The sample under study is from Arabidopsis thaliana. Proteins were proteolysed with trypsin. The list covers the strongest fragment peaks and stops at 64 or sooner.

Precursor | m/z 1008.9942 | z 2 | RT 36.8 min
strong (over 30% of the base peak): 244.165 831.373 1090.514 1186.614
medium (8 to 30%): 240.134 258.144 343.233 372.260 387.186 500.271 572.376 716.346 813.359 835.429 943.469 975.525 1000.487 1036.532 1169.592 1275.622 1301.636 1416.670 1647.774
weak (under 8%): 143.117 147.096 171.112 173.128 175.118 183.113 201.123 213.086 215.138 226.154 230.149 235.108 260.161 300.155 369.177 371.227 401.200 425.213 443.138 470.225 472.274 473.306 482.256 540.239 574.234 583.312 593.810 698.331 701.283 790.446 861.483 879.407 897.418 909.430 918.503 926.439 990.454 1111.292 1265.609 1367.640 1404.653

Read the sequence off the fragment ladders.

The 2+ precursor ion, m/z 1008.9942, has neutral mass 2015.974 Da.

y ladder (C-terminus first), start = water + proton (19.018):
y2 244.165: +225.147 = a mass that would fit K + P
y3 372.260: +128.095 = K
y4 473.306: +101.046 = T
y5 572.376: +99.070 = V
y? 790.446: +218.070 = a mass that would fit A + M(+15.99), or M + S
y? 861.483: +71.037 = A
y? 918.503: +57.020 = G
y? 975.525: +57.022 = G
y? 1186.614: +211.089 = a mass that would fit N + P
y? 1301.636: +115.022 = D
y? 1416.670: +115.034 = D
Last y -> MH+ (whole peptide): 600.31 = a stretch of undetermined residues

In the b series, reading runs from the N-terminus and begins at a proton (1.007):
b2 201.123: +200.116 = a mass that would fit L/I + S, or T + V
b3 258.144: +57.021 = G
b4 371.227: +113.083 = L/I
b5 500.271: +129.044 = E
b7 716.346: +216.075 = a mass that would fit C + L/I, or D + T, or E + S
b8 831.373: +115.027 = D

Between the cleavages of b 500.271 and y 1416.670, by the precursor mass: 101.05 = T

Result: {200.116}GLETDD{211.089}GGA{218.070}VTK{225.147}, incomplete where a mass is shown. Mass does not tell L from I, so L stands for either.

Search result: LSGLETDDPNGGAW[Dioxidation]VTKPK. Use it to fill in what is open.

LS accounts for the 200.116 gap (calc. 200.116).
PN accounts for the 211.089 gap (calc. 211.096).
W[Dioxidation] accounts for the 218.070 gap (calc. 218.069).
PK accounts for the 225.147 gap (calc. 225.148).
Peptide mass: 2015.980 Da (calculated).

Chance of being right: 0.90
Explained peaks: 1186.614 y11; 831.373 b8; 244.165 y2; 1169.592 y11-NH3; 258.144 b3; 240.134 b3-H2O; 343.233 a4; 975.525 y9; 1416.670 y13; 1301.636 y12; 1000.487 parent-NH3++; 387.186 internal SGLE; 716.346 b7; 813.359 b8-H2O; 572.376 y5; 372.260 y3; 500.271 b5; 201.123 b2; 472.274 a5; 371.227 b4; 230.149 a3; 226.154 y2-H2O; 300.155 internal GLE; 473.306 y4; 401.200 internal GLET; 171.112 internal GL; 583.312 b6-H2O; 143.117 internal GL-CO; 918.503 y8; 790.446 y6; 173.128 a2; 861.483 y7; 213.086 internal DP; 183.113 b2-H2O; 593.810 y11++; 698.331 b7-H2O; 482.256 b5-H2O